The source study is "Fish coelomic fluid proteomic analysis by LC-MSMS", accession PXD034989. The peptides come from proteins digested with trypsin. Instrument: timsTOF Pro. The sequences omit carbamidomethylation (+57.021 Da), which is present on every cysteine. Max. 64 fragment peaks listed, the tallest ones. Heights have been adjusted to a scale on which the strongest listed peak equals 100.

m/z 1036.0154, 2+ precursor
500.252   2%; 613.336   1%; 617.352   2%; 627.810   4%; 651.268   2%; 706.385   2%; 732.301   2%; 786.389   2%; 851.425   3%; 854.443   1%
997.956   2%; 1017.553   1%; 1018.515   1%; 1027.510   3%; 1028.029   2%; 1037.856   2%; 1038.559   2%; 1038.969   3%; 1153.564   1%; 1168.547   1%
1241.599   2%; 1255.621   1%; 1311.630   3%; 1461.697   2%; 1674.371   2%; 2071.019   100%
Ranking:
#1 [Gln->pyro-Glu]-QIFQLFGTHYFSSGTLGGK, probability 90%
PTMs: cyclisation to pyroglutamate on the N-terminus | Chemical formula: C98H139N23O27 | Calculated monoisotopic mass: 2070.0211 Da | Precursor error: -2.3 ppm | Matched intensity: 75% | Cleavages seen: 5 of 18 | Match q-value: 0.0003 | Measured neutral mass: 2070.016 Da | Order not fixed by the main ion series: Q1-Q4, H9-K19
Fragment ions:
m/z 500.252: b4
m/z 613.336: b5
m/z 627.810: y12²⁺
m/z 1027.510: precursor-NH3²⁺
m/z 1153.564: y11
m/z 1311.630: y13
m/z 2071.019: precursor